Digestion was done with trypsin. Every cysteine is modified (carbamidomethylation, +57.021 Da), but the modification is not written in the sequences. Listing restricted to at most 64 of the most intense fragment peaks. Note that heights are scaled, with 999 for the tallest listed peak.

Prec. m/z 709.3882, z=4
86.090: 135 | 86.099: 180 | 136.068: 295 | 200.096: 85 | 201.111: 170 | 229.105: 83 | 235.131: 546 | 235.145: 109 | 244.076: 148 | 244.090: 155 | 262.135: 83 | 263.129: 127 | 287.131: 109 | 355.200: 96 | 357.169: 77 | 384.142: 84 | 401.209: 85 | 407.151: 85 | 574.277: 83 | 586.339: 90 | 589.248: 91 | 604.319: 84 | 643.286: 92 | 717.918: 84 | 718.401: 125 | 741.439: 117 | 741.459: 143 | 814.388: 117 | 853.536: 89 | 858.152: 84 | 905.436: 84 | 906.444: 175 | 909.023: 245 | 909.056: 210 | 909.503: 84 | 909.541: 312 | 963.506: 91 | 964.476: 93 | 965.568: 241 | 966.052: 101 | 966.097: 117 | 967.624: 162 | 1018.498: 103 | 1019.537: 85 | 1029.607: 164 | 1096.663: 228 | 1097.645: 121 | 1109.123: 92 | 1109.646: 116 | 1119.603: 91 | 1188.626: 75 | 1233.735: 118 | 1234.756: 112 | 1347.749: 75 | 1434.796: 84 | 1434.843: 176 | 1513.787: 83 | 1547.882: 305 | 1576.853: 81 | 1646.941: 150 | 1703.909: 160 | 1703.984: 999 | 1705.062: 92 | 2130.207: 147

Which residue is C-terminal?
It is lysine (K).

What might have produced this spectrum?
1. VYGGELSAQILGVISNHEILRPLVEK (high, 99%)

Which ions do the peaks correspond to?
  86.099 immonium L/I
  235.145 a2
  244.090 int GGE
  407.151 int YGGE
  717.918 y12++
  741.459 y6
  858.152 y24+++
  905.436 b9
  909.023 y16++
  965.568 y17++
  967.624 y8
  1029.607 y18++
  1096.663 y9
  1188.626 b12
  1233.735 y10
  1347.749 y11
  1434.796 y12
  1547.882 y13
  1646.941 y14
  1703.984 y15